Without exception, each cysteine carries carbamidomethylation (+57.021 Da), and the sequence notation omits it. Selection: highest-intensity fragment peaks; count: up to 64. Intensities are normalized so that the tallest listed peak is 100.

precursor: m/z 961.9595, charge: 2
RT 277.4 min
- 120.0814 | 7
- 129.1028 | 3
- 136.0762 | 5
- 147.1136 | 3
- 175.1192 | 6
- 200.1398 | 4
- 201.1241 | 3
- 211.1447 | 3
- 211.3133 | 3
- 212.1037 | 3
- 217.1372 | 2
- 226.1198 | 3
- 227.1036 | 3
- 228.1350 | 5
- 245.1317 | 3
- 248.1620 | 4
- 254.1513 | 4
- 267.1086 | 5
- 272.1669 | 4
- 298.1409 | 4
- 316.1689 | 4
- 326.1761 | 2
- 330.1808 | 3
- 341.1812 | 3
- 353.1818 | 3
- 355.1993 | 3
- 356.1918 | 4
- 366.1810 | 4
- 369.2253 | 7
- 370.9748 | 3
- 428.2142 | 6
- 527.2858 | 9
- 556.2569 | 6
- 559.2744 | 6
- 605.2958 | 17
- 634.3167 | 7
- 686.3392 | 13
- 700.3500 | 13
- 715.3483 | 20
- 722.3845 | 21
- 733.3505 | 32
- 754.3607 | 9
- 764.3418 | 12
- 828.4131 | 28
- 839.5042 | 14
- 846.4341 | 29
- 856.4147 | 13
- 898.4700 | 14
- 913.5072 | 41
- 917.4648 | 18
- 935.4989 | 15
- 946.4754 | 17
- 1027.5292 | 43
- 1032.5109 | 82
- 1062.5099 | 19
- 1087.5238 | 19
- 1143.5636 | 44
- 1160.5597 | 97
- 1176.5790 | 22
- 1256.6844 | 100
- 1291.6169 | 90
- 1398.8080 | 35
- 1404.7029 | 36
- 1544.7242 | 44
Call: NLSGM(+15.99)LMQWIQTEEAR (confidence 99%)
Formula: C81H131N23O27S2 | Calculated monoisotopic mass: 1921.9026 Da | Precursor error: +1.0 ppm | Explained intensity: 46% | Backbone bonds with an ion: 9 of 15 | Precursor neutral mass: 1921.904 Da
Interpreted peaks:
y(1) 175.1192
y(5) 605.2958
y(6) 733.3505
y(7) 846.4341
y(8) 1032.5109
y(9) 1160.5597
y(10) 1291.6169
y(11) 1404.7029
b(2) 228.1350
y(6)-H2O 715.3483
y(7)-H2O 828.4131
y(9)-NH3 1143.5636
b(3)-NH3 298.1409
a(2) 200.1398
int. LS 201.1241
int. LM-CO 217.1372
int. LM 245.1317
int. LMQW 559.2744

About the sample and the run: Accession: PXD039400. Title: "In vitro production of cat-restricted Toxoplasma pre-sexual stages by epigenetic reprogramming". Organisms in this study: Homo sapiens and Toxoplasma gondii RH. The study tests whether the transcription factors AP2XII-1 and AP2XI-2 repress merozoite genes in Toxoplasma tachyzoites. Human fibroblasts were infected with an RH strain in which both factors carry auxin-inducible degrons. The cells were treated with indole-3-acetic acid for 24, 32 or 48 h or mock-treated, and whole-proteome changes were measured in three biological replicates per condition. Recorded for this sample: strain: RH AP2XII-1 mAID / AP2XI-2 mAID; material: infected human foreskin fibroblast cells; genotype: AP2XII-1 and AP2XI-2 conditional double knockdown (auxin-inducible degron); treatment: indole-3-acetic acid (AP2 depletion); time: 48 h; medium: DMEM with 10% fetal bovine serum. Cleaved with trypsin. Acquired on Q Exactive HF.